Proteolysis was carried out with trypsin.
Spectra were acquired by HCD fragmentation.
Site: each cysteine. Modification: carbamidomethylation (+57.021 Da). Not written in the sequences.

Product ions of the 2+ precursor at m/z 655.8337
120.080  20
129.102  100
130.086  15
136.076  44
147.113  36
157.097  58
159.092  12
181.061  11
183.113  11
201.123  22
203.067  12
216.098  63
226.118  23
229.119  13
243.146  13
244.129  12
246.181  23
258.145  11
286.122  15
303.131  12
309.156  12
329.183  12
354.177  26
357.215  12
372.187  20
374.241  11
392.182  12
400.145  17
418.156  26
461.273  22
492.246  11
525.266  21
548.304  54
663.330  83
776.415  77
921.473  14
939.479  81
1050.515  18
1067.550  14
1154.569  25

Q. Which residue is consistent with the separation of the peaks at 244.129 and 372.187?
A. For a gap of 128.058, the match is glutamine (Q), with residue mass 128.059.

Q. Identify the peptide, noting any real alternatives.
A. {"(+43.01)-LSQYLDSSQVK": 0.99}

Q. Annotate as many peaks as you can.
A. 147.113 = y1 +K | 246.181 = y2 +V | 374.241 = y3 +Q | 461.273 = y4 +S | 548.304 = y5 +S | 663.330 = y6 +D | 776.415 = y7 +L | 939.479 = y8 +Y | 1154.569 = y10 +SQ | 157.097 = b1 +(+43.01)-L | 244.129 = b2 +S | 372.187 = b3 +Q | 130.086 = y1-NH3 | 357.215 = y3-NH3 | 921.473 = y8-H2O | 1050.515 = y9-NH3 | 525.266 = y9-H2O++ | 226.118 = b2-H2O | 354.177 = b3-H2O | 129.102 = a1 | 201.123 = int. LD-CO | 203.067 = int. DS | 216.098 = int. SQ | 229.119 = int. LD | 303.131 = int. SSQ | 392.182 = int. YLD | 418.156 = int. DSSQ | 492.246 = int. SQYL | 136.076 = immonium Y

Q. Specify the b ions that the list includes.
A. b1, b2 and b3.

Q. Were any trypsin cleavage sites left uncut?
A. Zero missed sites.

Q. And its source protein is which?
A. Stalled ribosome sensor GCN1 (GCN1, Q92616), residues 1244 to 1254.